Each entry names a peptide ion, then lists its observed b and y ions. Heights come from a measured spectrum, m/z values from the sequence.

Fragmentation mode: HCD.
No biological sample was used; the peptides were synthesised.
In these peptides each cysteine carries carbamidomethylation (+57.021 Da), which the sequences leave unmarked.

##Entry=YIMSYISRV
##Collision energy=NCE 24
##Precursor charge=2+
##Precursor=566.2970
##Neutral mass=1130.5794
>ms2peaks
• '118.086' '2' <y1>
• '277.155' '45' <b2>
• '361.219' '7' <y3>
• '408.195' '6' <b3>
• '428.223' '10' <y7²⁺>
• '474.303' '14' <y4>
• '507.758' '3' <b8²⁺>
• '637.367' '13' <y5>
• '724.399' '35' <y6>
• '855.439' '100' <y7>
• '968.523' '4' <y8>

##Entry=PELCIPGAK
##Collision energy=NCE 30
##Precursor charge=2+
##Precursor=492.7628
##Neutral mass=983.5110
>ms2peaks
• '147.113' '25' <y1>
• '218.150' '5' <y2>
• '227.103' '74' <b2>
• '275.171' '5' <y3>
• '340.187' '17' <b3>
• '372.224' '100' <y4>
• '379.715' '3' <y7²⁺>
• '485.308' '15' <y5>
• '500.217' '13' <b4>
• '613.301' '9' <b5>
• '645.339' '31' <y6>
• '758.423' '79' <y7>
• '767.376' '3' <b7>
• '887.466' '43' <y8>

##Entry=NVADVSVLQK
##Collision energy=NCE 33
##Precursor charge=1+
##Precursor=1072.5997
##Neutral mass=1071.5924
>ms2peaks
• '214.119' '57' <b2>
• '275.171' '36' <y2>
• '285.156' '27' <b3>
• '388.255' '72' <y3>
• '400.183' '100' <b4>
• '487.324' '44' <y4>
• '499.251' '50' <b5>
• '574.356' '99' <y5>
• '586.283' '61' <b6>
• '673.424' '58' <y6>
• '685.352' '26' <b7>
• '788.451' '24' <y7>
• '798.436' '26' <b8>
• '859.488' '33' <y8>

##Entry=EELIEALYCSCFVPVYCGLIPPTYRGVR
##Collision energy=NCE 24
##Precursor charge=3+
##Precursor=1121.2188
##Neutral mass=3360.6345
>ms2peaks
• '175.119' '6' <y1>
• '259.092' '12' <b2>
• '372.177' '22' <b3>
• '473.267' '100' <y8²⁺>
• '485.261' '11' <b4>
• '529.809' '7' <y9²⁺>
• '614.303' '7' <b5>
• '685.340' '19' <b6>
• '776.409' '7' <y13²⁺>
• '798.424' '14' <b7>
• '874.469' '34' <y15²⁺>
• '924.003' '5' <y16²⁺>
• '945.526' '4' <y8>
• '961.488' '5' <b8>
• '997.538' '8' <y17²⁺>
• '1077.553' '11' <y18²⁺>
• '1201.084' '24' <y20²⁺>
• '1282.616' '36' <y21²⁺>
• '1339.158' '12' <y22²⁺>
• '1374.677' '8' <y23²⁺>

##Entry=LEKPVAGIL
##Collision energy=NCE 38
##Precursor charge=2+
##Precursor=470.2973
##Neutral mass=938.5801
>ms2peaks
• '132.102' '100' <y1>
• '243.134' '16' <b2>
• '245.186' '10' <y2>
• '302.207' '1' <y3>
• '348.208' '1' <b7²⁺>
• '371.229' '6' <b3>
• '373.245' '1' <y4>
• '468.282' '2' <b4>
• '472.313' '1' <y5>
• '569.366' '5' <y6>
• '638.387' '2' <b6>
• '695.409' '27' <b7>
• '697.461' '7' <y7>
• '808.493' '3' <b8>
• '826.503' '1' <y8>

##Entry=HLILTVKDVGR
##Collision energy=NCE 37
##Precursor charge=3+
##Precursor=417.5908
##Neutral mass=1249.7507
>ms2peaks
• '175.119' '24' <y1>
• '232.140' '13' <y2>
• '251.150' '76' <b2>
• '287.669' '7' <y5²⁺>
• '331.209' '100' <y3>
• '337.203' '1' <y6²⁺>
• '364.234' '41' <b3>
• '387.727' '4' <y7²⁺>
• '444.269' '3' <y8²⁺>
• '446.236' '84' <y4>
• '477.318' '20' <b4>
• '500.811' '1' <y9²⁺>
• '574.331' '49' <y5>
• '578.366' '6' <b5>
• '673.399' '16' <y6>
• '774.447' '16' <y7>
• '887.531' '11' <y8>
• '1000.615' '1' <y9>

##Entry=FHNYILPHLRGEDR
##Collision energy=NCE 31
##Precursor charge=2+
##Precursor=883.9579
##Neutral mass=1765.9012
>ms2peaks
• '175.119' '100' <y1>
• '285.135' '55' <b2>
• '290.146' '43' <y2>
• '399.178' '25' <b3>
• '476.210' '10' <y4>
• '562.241' '23' <b4>
• '675.325' '24' <b5>
• '684.873' '6' <y11²⁺>
• '741.894' '11' <y12²⁺>
• '788.409' '21' <b6>
• '796.902' '5' <b13²⁺>
• '810.424' '9' <y13²⁺>
• '979.507' '14' <y8>
• '1092.591' '7' <y9>
• '1477.770' '15' <b12>
• '1592.797' '42' <b13>